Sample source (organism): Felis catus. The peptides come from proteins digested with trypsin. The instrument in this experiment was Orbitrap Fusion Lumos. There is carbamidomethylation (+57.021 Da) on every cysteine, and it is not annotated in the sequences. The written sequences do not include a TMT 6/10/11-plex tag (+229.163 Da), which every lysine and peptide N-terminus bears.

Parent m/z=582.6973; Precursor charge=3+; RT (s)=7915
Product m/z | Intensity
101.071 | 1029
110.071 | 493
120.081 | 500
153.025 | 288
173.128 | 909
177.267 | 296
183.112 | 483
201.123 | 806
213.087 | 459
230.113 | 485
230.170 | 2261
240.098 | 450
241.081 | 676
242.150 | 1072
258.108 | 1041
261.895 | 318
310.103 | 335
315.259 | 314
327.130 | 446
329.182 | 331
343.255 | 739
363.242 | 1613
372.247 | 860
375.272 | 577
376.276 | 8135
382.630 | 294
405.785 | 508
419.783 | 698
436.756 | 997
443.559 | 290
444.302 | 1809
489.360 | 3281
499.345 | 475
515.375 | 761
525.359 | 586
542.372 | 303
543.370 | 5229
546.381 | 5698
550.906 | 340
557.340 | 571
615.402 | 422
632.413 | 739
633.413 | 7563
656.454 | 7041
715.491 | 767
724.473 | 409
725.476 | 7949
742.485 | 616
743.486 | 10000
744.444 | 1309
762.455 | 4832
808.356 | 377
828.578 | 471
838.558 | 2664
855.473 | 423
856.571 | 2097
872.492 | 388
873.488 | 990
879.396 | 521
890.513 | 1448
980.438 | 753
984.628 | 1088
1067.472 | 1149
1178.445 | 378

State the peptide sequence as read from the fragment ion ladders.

Precursor: m/z 582.6973; charge: 3+; neutral mass: 1745.070 Da.

The y ions, taken from the C-terminus, build up from water plus a proton (19.018):
y1 376.276: +357.258 = K(+229.16)
y2 489.360: +113.084 = L/I
y3 546.381: +57.021 = G
y4 633.413: +87.032 = S
y5 762.455: +129.042 = E
y6 890.513: +128.058 = Q
End of the y ladder to MH+: 855.56 = residues left unassigned

b series (read from the N-terminus; start 1.007, a proton):
b1 343.255: +342.248 = L/I with the terminal +229.16
b2 444.302: +101.047 = T
b3 543.370: +99.068 = V
b4 656.454: +113.084 = L/I
b5 743.486: +87.032 = S
b6 856.571: +113.085 = L/I
b7 984.628: +128.057 = Q

The peptide in the match is LTVLSLQESGLK, at 1745.070 Da by calculation. The ladders do not distinguish L from I.

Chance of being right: 0.99
Fragment annotation:
- Imm-Q, 101.071
- int. TV-CO, 173.128
- int. TV-H2O, 183.112
- int. TV, 201.123
- int. QE-CO, 230.113
- whole tag, 230.170
- int. QE-H2O, 240.098
- int. LQ, 242.150
- int. QE, 258.108
- a1, 315.259
- int. SLQ, 329.182
- b1, 343.255
- y1, 376.276
- y6-H2O^2, 436.756
- b2, 444.302
- y2, 489.360
- a3, 515.375
- b3-H2O, 525.359
- b3, 543.370
- y3, 546.381
- y4-H2O, 615.402
- y4, 633.413
- b4, 656.454
- a5, 715.491
- b5-H2O, 725.476
- b5, 743.486
- y5-H2O, 744.444
- y5, 762.455
- a6, 828.578
- b6-H2O, 838.558
- b6, 856.571
- y6-NH3, 873.488
- y6, 890.513
- b7, 984.628